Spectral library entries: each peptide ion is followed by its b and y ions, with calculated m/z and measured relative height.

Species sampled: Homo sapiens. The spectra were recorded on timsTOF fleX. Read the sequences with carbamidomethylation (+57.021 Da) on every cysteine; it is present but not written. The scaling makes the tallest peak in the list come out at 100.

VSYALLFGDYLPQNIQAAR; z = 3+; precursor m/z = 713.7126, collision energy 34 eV
[673.347, 19.2%] (y(12)^2)
[794.445, 78.9%] (b(7))
[897.490, 100.0%] (y(8))
[966.493, 48.1%] (b(9))
[1010.574, 73.1%] (y(9))
[1129.556, 94.2%] (b(10))

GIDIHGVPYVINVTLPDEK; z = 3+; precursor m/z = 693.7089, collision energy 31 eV
[801.435, 76.2%] (y(7))
[897.493, 72.6%] (y(16)^2)
[915.478, 85.7%] (y(8))
[952.489, 89.3%] (b(9))
[1011.549, 35.7%] (y(18)^2)
[1028.562, 72.6%] (y(9))
[1051.557, 100.0%] (b(10))
[1164.641, 94.0%] (b(11))

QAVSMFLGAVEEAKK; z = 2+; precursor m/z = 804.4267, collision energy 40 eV
[831.457, 100.0%] (y(8))
[944.541, 69.8%] (y(9))
[1004.523, 27.9%] (b(10))
[1091.609, 74.4%] (y(10))
[1133.566, 55.8%] (b(11))